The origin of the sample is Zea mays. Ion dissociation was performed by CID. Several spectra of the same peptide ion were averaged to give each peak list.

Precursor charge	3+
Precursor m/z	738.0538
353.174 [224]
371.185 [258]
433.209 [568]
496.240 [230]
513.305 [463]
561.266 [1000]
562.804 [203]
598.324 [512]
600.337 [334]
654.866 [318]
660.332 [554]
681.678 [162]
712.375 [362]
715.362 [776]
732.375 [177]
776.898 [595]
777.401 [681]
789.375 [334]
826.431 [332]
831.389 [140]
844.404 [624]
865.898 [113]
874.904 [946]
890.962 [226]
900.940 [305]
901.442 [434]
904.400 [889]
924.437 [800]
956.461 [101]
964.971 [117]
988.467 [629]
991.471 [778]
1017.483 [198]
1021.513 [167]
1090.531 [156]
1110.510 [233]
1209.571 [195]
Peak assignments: y5+ = 433.209, y6+ = 561.266, b10++ = 562.804, b11++ = 598.324, b12++ = 654.866, y7+ = 660.332, b13++ = 712.375, y14++ = 715.362, prec-NH3+++ = 732.375, b14++ = 776.898, b14++ isotope = 777.401, y8+ = 789.375, b15++ = 826.431, y17++ = 900.940, y17++ isotope = 901.442, y9+ = 904.400, y18-NH3++ = 956.461, y18++ = 964.971, y10+ = 1017.483, y19++ = 1021.513
Candidates: {"GILQPHHILDALDEVQGSGGR": "99%"}
Modified residues: none; Elemental formula: C95H154N30O31; Theoretical neutral mass: 2211.1396 Da; Share of listed intensity explained: 57%